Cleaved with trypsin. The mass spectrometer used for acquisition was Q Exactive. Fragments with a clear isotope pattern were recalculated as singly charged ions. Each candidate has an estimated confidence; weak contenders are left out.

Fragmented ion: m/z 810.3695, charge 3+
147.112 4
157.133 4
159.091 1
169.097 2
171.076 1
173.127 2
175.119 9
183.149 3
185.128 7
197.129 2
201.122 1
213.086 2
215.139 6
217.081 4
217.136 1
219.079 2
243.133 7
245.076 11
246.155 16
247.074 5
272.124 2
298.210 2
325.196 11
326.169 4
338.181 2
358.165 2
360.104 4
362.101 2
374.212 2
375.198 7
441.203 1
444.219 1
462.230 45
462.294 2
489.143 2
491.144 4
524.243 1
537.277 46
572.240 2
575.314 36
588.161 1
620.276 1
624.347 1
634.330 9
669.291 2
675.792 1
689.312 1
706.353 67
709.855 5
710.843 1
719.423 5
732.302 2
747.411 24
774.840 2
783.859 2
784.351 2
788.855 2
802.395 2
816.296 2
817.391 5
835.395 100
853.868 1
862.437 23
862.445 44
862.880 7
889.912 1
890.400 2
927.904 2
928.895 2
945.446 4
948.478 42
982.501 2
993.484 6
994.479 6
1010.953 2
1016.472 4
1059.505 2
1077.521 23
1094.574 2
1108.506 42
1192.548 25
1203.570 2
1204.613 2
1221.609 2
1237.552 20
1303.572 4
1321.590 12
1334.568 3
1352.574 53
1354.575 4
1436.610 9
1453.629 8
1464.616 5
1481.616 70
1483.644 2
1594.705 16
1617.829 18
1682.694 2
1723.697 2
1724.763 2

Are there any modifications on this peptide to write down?
Negative.

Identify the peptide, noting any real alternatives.
PARPDPIDMDEDELEMLSEAR
Confidence in the match: very strong, 99%

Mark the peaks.
835.395 -> y7, 1481.616 -> b13, 706.353 -> y6, 1352.574 -> b12, 537.277 -> b5, 462.230 -> y4, 862.445 -> b8, 1108.506 -> b10, 948.478 -> y8, 575.314 -> y5, 1192.548 -> y10, 747.411 -> b7, 1077.521 -> y9, 1237.552 -> b11, 246.155 -> y2, 1594.705 -> b14, 1321.590 -> y11, 245.076 -> internal DE, 325.196 -> b3, 634.330 -> b6, 1436.610 -> y12, 175.119 -> y1, 1453.629 -> a13, 375.198 -> y3, 243.133 -> internal EL, 994.479 -> b9 M+1, 993.484 -> b9, 215.139 -> internal EL-CO, 817.391 -> y7-H2O, 247.074 -> internal DM, 719.423 -> a7, 360.104 -> internal DED, 326.169 -> internal DPI, 491.144 -> internal DMDE, 217.081 -> internal SE, 1303.572 -> y11-H2O, 1334.568 -> b12-H2O, 219.079 -> internal DM-CO, 362.101 -> internal DMD, 213.086 -> internal PD, 669.291 -> internal PDPIDM, 732.302 -> b13-H2O 2+, 572.240 -> internal PIDMD, 1059.505 -> y9-H2O, 374.212 -> b7 2+, 788.855 -> b14-H2O 2+, 489.143 -> internal DEDE, 173.127 -> internal LS-CO, 1682.694 -> y14, 927.904 -> b16 2+, 169.097 -> b2, 444.219 -> y4-H2O, 853.868 -> b15-NH3 2+, 201.122 -> internal LS